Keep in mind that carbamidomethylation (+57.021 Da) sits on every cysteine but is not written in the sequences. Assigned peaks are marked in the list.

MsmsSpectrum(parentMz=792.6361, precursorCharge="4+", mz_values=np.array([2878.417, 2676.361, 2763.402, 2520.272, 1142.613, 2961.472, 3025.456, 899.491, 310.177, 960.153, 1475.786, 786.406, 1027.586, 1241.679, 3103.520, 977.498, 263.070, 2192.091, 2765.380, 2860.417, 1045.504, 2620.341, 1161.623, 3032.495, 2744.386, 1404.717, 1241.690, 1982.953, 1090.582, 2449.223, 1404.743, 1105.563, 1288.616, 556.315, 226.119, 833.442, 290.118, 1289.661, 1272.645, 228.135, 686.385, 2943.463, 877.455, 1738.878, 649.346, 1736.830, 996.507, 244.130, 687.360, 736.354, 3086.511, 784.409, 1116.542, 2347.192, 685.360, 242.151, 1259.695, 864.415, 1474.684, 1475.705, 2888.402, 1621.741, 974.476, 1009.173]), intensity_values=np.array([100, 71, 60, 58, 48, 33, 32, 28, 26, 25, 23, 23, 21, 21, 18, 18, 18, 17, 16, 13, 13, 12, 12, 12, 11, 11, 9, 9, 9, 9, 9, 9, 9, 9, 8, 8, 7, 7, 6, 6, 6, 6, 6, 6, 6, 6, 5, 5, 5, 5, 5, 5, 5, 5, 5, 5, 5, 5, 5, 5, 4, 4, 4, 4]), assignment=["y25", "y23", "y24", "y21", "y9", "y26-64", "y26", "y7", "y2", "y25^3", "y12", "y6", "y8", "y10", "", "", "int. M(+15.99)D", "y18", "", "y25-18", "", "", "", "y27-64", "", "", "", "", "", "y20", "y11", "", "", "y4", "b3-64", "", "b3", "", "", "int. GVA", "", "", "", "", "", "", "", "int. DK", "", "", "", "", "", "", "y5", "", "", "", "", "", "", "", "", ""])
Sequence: AAM(+15.99)DSGVATRPIEDFDAYVDKLTEFVYK
How sure: 0.99
Alternatives: none
Molecular formula: C142H215N33O47S
Calculated monoisotopic mass: 3166.5169 Da
Share of listed intensity explained: 70%
Neutral mass: 3166.515 Da
Order taken from the database: G6-V7, T9-R10, P11-D16, F25-V26, Y27-K28

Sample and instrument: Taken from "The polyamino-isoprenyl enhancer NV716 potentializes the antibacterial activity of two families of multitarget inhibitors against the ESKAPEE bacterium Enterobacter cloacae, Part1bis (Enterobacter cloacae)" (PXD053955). Organism: Enterobacter cloacae. Proteins were digested with trypsin. Mass spectrometer used: Q Exactive Plus. Note that fragments of known charge are reported as if singly charged.